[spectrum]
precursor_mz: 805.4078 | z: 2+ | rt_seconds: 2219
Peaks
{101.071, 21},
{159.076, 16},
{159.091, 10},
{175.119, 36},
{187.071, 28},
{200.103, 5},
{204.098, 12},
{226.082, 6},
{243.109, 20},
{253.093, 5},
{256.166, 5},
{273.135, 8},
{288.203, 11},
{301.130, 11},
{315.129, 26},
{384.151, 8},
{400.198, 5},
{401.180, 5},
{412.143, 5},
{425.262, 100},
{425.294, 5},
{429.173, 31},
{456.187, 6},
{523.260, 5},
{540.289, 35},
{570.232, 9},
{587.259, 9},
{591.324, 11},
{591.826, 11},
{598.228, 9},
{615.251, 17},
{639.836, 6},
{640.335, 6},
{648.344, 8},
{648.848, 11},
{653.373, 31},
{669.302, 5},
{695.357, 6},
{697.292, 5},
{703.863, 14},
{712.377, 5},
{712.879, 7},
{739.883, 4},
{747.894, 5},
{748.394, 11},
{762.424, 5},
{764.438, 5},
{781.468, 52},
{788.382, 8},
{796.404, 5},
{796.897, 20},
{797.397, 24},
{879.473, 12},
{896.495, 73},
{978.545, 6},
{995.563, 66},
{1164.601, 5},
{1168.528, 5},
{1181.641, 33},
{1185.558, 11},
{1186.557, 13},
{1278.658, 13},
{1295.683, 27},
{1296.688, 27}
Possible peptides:
1. DAQNWVDKIDHLR (high)
Molecular formula: C70H108N22O22
Precursor mass error: +0.1 ppm
Measured neutral mass: 1608.801 Da
Order taken from the database: none
Fragment matches: 101.07: Imm-Q, 159.08: a(2), 159.09: Imm-W, 175.12: y(1), 187.07: b(2), 200.10: AQ internal, 243.11: QN internal, 253.09: DH internal, 273.14: NW-CO internal, 288.20: y(2), 301.13: NW internal, 315.13: b(3), 400.20: NWV internal, 401.18: a(4), 412.14: b(4)-NH3, 425.26: y(3), 429.17: b(4), 523.26: y(4)-NH3, 540.29: y(4), 587.26: a(5), 591.32: y(9)++, 591.83: y(9)++ iso1, 598.23: b(5)-NH3, 615.25: b(5), 639.84: y(10)-NH3++, 640.34: y(10)-NH3++ iso1, 648.34: y(10)++, 648.85: y(10)++ iso1, 653.37: y(5), 697.29: b(6)-NH3, 703.86: y(11)-NH3++, 712.38: y(11)++, 712.88: y(11)++ iso1, 747.89: y(12)++, 764.44: y(6)-NH3, 781.47: y(6), 796.40: prec-H2O++, 796.90: prec-NH3++, 797.40: prec-NH3++ iso1, 879.47: y(7)-NH3, 896.50: y(7), 978.55: y(8)-NH3, 995.56: y(8), 1168.53: b(10)-NH3, 1181.64: y(9), 1185.56: b(10), 1186.56: b(10) iso1, 1278.66: y(10)-NH3, 1295.68: y(10), 1296.69: y(10) iso1

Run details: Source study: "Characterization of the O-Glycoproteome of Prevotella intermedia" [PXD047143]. The analysed material came from Prevotella intermedia ATCC 25611 = DSM 20706. Conditions of this sample: strain: ATCC 25611. Proteins were subjected to digestion with trypsin. The mass spectrometer used for acquisition was Orbitrap Fusion Lumos.